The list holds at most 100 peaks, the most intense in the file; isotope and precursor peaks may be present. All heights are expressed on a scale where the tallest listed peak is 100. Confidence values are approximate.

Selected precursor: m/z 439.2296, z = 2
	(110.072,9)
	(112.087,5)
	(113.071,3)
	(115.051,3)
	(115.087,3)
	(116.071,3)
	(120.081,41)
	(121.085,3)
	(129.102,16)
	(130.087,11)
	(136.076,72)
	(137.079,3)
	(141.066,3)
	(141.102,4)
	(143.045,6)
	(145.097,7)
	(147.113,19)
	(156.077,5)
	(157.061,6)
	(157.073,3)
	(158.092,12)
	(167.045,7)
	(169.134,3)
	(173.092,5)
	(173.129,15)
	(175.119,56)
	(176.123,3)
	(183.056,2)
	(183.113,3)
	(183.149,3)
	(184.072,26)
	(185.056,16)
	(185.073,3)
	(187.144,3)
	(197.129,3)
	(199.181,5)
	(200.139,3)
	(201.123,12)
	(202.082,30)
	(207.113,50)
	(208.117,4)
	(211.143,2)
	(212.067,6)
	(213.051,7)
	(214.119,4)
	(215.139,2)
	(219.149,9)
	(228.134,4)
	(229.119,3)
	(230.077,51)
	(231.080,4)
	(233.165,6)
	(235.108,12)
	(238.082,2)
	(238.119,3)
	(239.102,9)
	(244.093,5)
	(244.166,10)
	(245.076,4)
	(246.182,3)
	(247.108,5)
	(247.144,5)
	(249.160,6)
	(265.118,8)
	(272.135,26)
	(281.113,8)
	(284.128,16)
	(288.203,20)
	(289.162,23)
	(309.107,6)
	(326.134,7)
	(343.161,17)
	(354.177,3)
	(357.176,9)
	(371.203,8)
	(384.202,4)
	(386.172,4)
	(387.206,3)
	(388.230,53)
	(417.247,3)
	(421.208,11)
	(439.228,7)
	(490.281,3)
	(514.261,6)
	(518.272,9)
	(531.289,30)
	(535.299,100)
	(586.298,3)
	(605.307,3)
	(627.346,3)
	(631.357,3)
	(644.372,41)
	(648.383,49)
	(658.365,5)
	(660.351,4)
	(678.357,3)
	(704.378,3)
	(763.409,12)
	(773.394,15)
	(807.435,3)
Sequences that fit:
- NDLFVNR [99%]
Molecular formula: C38H60N12O12
Calculated monoisotopic mass: 876.4454 Da
Backbone bonds with an ion: 6 of 6
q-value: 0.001
Precursor neutral mass: 876.445 Da
Order taken from the database: none
Matched peaks:
y4 535.299
y1 175.119
y3 388.230
b2 230.077
y5 648.383
imm F 120.081
a2 202.082
y2-17 272.135
y2 289.162
b3 343.161
y6 763.409
y1-17 158.092
int(DL-28) 201.123
int(FV-28) 219.149
y4-17 518.272
y3-17 371.203
p(2+) 439.228
b2-17 213.051
b3-17 326.134
b2-18 212.067
int(FV) 247.144
imm R-17 112.087
int(VN) 214.119
b2+i 231.080
y5-17 631.357
int(DL) 229.119
y1+i 176.123
imm F+i 121.085

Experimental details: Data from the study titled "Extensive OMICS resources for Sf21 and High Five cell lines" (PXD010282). Organisms in this study: Spodoptera frugiperda and Trichoplusia ni. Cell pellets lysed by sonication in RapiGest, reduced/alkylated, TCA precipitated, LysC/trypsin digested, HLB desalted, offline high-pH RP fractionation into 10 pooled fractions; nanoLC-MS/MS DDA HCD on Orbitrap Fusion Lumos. Digestion enzyme: trypsin. The peak lists were processed by MaxQuant, which moves fragments of known charge to their 1+ m/z.